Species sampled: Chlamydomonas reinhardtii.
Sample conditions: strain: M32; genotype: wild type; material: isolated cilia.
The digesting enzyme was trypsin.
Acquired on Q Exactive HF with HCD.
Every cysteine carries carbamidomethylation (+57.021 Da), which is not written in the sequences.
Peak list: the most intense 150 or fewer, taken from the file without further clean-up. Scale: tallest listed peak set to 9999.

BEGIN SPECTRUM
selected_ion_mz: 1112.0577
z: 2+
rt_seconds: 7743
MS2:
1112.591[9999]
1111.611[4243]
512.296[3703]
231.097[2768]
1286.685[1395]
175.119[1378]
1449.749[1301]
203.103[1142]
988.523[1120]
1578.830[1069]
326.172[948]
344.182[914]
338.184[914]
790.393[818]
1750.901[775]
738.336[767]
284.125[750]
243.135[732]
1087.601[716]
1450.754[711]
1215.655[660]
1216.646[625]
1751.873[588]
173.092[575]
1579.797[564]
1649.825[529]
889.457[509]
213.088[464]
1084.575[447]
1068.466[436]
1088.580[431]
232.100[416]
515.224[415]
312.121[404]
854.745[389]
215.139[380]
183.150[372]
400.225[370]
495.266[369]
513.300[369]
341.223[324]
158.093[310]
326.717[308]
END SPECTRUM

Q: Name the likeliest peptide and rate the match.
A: {"TELETAEYAQVVVYDHVTR": 0.99}

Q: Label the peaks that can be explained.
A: 158.093 -> y1-NH3 | 173.092 -> internal-TA | 175.119 -> y1 | 203.103 -> a2 | 213.088 -> b2-H2O | 215.139 -> internal-EL-CO | 231.097 -> b2 | 232.100 -> b2 iso1 | 243.135 -> internal-EL | 326.172 -> b3-H2O | 338.184 -> internal-HVT | 344.182 -> b3 | 495.266 -> y4-NH3 | 512.296 -> y4 | 513.300 -> y4 iso1 | 515.224 -> internal-VYDH | 790.393 -> y6 | 889.457 -> y7 | 988.523 -> y8 | 1087.601 -> y9 | 1215.655 -> y10 | 1286.685 -> y11 | 1449.749 -> y12 | 1450.754 -> y12 iso1 | 1649.825 -> y14 | 1750.901 -> y15

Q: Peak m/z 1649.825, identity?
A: The m/z 1649.825 peak is y14, meaning the last 14 residues (AEYAQVVVYDHVTR), charge 1+.

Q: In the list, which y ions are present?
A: y1, y4, y6, y7, y8, y9, y10, y11, y12, y14 and y15.

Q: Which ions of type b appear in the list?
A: b2 and b3.

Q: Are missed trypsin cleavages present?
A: None were missed.